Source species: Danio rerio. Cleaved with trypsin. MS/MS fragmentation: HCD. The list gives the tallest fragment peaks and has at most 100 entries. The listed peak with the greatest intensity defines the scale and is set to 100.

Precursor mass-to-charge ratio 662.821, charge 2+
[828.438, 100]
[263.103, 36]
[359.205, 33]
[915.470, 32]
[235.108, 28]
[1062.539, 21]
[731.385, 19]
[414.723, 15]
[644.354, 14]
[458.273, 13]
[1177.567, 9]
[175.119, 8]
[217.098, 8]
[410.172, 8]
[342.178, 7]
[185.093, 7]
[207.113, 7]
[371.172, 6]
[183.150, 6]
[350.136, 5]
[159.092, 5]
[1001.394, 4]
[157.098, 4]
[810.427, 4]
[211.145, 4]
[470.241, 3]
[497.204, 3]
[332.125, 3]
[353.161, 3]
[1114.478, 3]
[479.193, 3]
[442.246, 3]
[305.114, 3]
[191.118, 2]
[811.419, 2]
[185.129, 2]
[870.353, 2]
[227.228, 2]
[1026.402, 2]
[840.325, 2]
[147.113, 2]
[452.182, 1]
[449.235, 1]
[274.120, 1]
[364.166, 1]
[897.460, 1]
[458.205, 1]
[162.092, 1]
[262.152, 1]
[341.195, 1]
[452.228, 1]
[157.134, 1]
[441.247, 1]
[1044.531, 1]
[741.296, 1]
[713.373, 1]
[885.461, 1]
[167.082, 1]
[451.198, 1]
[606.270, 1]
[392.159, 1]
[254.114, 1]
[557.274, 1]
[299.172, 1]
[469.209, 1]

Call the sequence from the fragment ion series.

With a charge of 2+, the precursor at m/z 662.821 amounts to 1323.627 Da as a neutral molecule.

From a start of water plus a proton (19.018), the y ions read from the C-terminal end:
y1 175.119: +156.101 = R
y2 262.152: +87.033 = S
y3 359.205: +97.053 = P
y4 458.273: +99.068 = V
y5 644.354: +186.081 = W
y6 731.385: +87.031 = S
y7 828.438: +97.053 = P
y8 915.470: +87.032 = S
y9 1062.539: +147.069 = F
y10 1177.567: +115.028 = D
Mass difference, last y ion to MH+: 147.07 = F

b-ion ladder, read starting at the N-terminus, from a single proton (1.007):
b2 263.103: +262.096 = a gap that fits D + F, or M + M (order open)
b3 410.172: +147.069 = F
b4 497.204: +87.032 = S

Match = FDFSPSWVPSR, mass (calc.) = 1323.625 Da.

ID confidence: 0.99
What each peak is: 175.119 is y1, 262.152 is y2, 359.205 is y3, 458.273 is y4, 644.354 is y5, 731.385 is y6, 828.438 is y7, 414.723 is y7^2, 915.470 is y8, 1062.539 is y9, 1177.567 is y10, 263.103 is b2, 410.172 is b3, 497.204 is b4, 341.195 is y3-18, 342.178 is y3-17, 441.247 is y4-17, 713.373 is y6-18, 810.427 is y7-18, 811.419 is y7-17, 897.460 is y8-18, 449.235 is y8-18^2, 1044.531 is y9-18, 392.159 is b3-18, 479.193 is b4-18, 235.108 is a2, 469.209 is a4, 157.098 is int(SP-28), 167.082 is int(SP-18), 185.093 is int(SP), 274.120 is int(SW), 332.125 is int(DFS-18), 350.136 is int(DFS), 353.161 is int(PSW-18), 371.172 is int(PSW), 458.205 is int(SPSW), 470.241 is int(PSWV), 159.092 is Imm-W